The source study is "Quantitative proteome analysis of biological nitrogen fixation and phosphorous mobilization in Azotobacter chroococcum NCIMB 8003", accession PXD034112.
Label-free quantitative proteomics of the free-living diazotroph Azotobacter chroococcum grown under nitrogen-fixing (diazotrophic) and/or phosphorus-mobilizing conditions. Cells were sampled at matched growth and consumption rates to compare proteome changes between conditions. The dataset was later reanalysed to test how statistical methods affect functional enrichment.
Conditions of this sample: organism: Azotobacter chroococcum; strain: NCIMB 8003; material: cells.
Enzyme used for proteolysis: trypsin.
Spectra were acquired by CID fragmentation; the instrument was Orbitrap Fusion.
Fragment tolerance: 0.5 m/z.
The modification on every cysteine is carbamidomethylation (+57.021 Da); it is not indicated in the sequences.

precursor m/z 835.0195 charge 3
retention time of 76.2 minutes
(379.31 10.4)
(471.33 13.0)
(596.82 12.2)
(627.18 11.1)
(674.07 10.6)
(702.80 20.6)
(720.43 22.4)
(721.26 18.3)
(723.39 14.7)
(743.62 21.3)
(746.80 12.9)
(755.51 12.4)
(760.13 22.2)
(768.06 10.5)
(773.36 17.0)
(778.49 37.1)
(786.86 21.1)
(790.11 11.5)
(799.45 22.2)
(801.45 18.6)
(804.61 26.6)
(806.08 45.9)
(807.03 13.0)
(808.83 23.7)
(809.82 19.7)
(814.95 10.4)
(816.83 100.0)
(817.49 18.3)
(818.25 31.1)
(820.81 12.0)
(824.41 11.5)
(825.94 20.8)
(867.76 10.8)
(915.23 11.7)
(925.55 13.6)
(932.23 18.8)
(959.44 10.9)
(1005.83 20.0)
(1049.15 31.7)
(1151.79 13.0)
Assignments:
y6 806.08
y6 13C 807.03
y14^2+ 867.76
y15^2+ 932.23
y16^2+ 1005.83
y17^2+ 1049.15
First choice: DSGFSFEACEHDVTDWESTQR
Confidence in the match: 0.90
Also possible: none in contention
Calculated mass: 2502.0030 Da
Explained intensity: 17%
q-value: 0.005
Precursor neutral mass: 2502.037 Da